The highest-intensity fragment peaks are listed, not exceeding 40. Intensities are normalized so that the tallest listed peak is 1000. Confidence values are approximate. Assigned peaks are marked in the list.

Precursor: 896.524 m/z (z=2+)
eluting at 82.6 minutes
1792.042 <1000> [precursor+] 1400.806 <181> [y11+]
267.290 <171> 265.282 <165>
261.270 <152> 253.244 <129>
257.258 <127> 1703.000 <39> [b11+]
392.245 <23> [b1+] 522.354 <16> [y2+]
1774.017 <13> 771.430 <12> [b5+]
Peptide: [TMTpro]-SPPGQVTEAVK[TMTpro]A
P(correct): 0.90
Could also be: none in contention
Modifications: a TMTpro tag on the N-terminus and a TMTpro tag on K11; Theoretical neutral mass: 1791.0387 Da; Cleavages seen: 4 of 11; Protein match: aldose reductase (Akr1b1, G3HH30); Precursor neutral mass: 1791.033 Da; Specificity: one end was not made by the enzyme

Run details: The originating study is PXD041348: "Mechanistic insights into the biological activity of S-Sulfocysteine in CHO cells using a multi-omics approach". The sample was sourced from Cricetulus griseus. Enzyme: trypsin. MS instrument: timsTOF Pro.